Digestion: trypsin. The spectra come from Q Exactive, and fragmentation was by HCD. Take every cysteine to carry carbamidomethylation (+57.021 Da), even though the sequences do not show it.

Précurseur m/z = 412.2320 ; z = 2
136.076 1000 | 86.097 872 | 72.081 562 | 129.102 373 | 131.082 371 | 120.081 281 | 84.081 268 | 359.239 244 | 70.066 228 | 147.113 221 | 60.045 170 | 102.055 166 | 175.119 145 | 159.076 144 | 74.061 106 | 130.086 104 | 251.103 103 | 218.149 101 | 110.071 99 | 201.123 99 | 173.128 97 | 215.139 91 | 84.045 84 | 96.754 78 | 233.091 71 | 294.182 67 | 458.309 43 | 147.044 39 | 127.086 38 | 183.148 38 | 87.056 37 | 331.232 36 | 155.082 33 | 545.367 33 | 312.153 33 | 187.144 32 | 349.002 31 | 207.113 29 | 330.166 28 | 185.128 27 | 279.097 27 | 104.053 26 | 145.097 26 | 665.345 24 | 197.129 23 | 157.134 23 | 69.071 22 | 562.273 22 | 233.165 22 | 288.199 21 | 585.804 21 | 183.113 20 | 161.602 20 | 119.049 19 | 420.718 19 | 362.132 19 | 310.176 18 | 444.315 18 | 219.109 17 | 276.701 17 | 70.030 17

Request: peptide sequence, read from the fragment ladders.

The precursor ion at m/z 412.2320 carries charge 2+, so its neutral mass is 822.449 Da.

y ladder from the C-terminus, baseline water + proton = 19.018:
y1 147.113: +128.095 = K
y2 218.149: +71.036 = A
y3 331.232: +113.083 = L/I
y4 444.315: +113.083 = L/I
y5 545.367: +101.052 = T
Whole peptide (MH+) minus the last y ion: 278.09 = a gap (could be D + Y, or F + M, or M + M(+15.99), in either order)

Putting the steps together: (278.09 Da)TLLAK. This is not a full sequence. Any L could be I.

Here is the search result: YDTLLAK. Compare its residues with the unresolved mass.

YD weighs 278.090, for the gap of 278.09.
Peptide mass: 822.449 Da (calculated).

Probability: 0.95
Peak labels: 147.113 = y1 +K; 218.149 = y2 +A; 331.232 = y3 +L; 444.315 = y4 +L; 545.367 = y5 +T; 279.097 = b2 +YD; 129.102 = y1-H2O; 130.086 = y1-NH3; 201.123 = y2-NH3; 362.132 = b3-H2O; 251.103 = a2; 312.153 = int. DTL-H2O; 330.166 = int. DTL; 74.061 = T immonium; 84.081 = K-NH3 immonium; 86.097 = L/I immonium; 136.076 = Y immonium